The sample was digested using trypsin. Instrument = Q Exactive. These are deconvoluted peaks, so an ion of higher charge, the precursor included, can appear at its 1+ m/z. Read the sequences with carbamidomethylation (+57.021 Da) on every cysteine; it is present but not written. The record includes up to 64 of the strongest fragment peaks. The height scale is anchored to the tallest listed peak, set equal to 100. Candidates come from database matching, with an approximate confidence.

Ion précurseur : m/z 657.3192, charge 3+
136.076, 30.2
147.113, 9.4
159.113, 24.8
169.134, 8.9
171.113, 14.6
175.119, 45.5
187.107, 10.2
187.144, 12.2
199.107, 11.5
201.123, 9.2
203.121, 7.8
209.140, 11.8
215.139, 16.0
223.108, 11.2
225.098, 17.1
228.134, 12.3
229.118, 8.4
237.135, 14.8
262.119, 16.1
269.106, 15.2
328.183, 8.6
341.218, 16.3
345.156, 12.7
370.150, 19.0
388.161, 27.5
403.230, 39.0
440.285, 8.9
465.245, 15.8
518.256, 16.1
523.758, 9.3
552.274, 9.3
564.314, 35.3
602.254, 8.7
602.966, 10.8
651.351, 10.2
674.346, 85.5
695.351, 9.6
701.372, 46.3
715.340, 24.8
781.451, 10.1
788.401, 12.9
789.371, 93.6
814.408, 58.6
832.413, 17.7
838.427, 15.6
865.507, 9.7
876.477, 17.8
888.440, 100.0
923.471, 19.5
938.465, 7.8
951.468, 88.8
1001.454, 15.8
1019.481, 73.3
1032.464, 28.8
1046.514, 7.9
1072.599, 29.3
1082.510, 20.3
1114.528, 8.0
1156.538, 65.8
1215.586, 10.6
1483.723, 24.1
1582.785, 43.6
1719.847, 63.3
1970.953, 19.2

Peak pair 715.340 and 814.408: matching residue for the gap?
The two peaks differ by 99.068; this matches valine (V), residue mass 99.068.

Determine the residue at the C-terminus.
R (arginine).

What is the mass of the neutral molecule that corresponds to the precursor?
By the relation M = (m/z − 1.00728) × 3, M is 1968.936 Da.

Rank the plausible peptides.
YSHVDLVHMVDGVDIDR, 99%

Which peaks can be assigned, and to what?
- Y immonium, 136.076
- y1+, 175.119
- internal DL-CO, 201.123
- internal HV-CO, 209.140
- a2+, 223.108
- internal SH, 225.098
- internal DL, 229.118
- internal HV, 237.135
- internal HM, 269.106
- b3-H2O+, 370.150
- b3+, 388.161
- y3+, 403.230
- internal HVDL, 465.245
- y4+, 518.256
- b5+, 602.254
- y16+++, 602.966
- y6+, 674.346
- b6+, 715.340
- y7+, 789.371
- b7+, 814.408
- y8+, 888.440
- a8+, 923.471
- b8+, 951.468
- y9+, 1019.481
- b9+, 1082.510
- y10+, 1156.538
- y13+, 1483.723
- y14+, 1582.785
- y15+, 1719.847